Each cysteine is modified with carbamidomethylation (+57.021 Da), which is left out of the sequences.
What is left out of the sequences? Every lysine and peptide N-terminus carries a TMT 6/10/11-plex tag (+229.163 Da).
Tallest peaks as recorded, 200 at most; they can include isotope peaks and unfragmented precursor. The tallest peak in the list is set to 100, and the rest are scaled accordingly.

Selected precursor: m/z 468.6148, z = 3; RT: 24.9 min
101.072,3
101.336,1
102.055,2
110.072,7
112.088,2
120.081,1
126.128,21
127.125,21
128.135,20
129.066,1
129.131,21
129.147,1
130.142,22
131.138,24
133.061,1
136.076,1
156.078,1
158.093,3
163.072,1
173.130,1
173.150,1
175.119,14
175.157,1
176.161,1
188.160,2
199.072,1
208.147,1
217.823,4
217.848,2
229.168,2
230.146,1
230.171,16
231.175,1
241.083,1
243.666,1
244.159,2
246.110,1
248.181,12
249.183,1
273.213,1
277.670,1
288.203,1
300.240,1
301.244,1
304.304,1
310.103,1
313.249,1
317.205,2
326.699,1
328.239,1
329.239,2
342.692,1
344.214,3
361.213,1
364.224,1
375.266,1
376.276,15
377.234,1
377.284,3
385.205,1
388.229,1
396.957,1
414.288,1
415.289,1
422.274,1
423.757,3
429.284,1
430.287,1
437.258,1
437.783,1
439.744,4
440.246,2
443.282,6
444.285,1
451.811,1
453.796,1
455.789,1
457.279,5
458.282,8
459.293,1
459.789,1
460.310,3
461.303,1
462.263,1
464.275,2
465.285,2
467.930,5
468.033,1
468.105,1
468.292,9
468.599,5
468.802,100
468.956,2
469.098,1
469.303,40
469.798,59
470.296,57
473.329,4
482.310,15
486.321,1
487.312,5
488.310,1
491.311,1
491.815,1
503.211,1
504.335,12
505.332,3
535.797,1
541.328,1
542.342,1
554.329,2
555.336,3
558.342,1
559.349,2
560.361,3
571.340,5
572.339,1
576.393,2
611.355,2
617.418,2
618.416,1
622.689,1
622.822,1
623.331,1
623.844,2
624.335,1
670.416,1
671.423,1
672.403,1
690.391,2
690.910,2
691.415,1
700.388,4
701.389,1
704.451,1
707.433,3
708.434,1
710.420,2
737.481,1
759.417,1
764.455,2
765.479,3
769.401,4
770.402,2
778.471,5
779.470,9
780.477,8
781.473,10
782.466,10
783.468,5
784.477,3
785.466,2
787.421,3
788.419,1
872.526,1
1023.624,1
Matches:
1. NVQESLQK, probability 0.99
Mods: only the fixed ones
Elemental formula: C55[13C]8H108N14[15N]2O19
Monoisotopic mass: 1402.8186 Da
Share of listed intensity explained: 30%
Bond coverage: 7 of 7
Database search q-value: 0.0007
From protein: Rho-associated protein kinase 1 (Rock1, Q63644)
Protein's organism: Rattus norvegicus
Order not shown by the fragments: none
Ions assigned: 101.072 is Q immonium | 102.055 is E immonium | 126.128 is reporter ion | 127.125 is reporter ion | 128.135 is reporter ion | 129.131 is reporter ion | 130.142 is reporter ion | 131.138 is reporter ion | 230.171 is whole tag | 231.175 is whole tag 13C | 244.159 is y2-17(2+) | 344.214 is b1 | 376.276 is y1 | 415.289 is a2 | 443.282 is b2 | 444.285 is b2 13C | 486.321 is y2-18 | 487.312 is y2-17 | 504.335 is y2 | 571.340 is b3 | 572.339 is b3 13C | 617.418 is y3 | 700.388 is b4 | 701.389 is b4 13C | 704.451 is y4 | 759.417 is a5 | 769.401 is b5-18 | 770.402 is b5-18 13C | 787.421 is b5 | 788.419 is b5 13C

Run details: The sample was taken from Rattus norvegicus. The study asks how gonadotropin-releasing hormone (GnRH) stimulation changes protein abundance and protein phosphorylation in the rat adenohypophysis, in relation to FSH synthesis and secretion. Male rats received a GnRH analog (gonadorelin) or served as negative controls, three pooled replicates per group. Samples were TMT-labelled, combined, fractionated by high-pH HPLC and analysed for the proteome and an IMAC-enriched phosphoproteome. The proteins underwent trypsin digestion. Fragmentation by HCD; spectra measured on Q Exactive HF.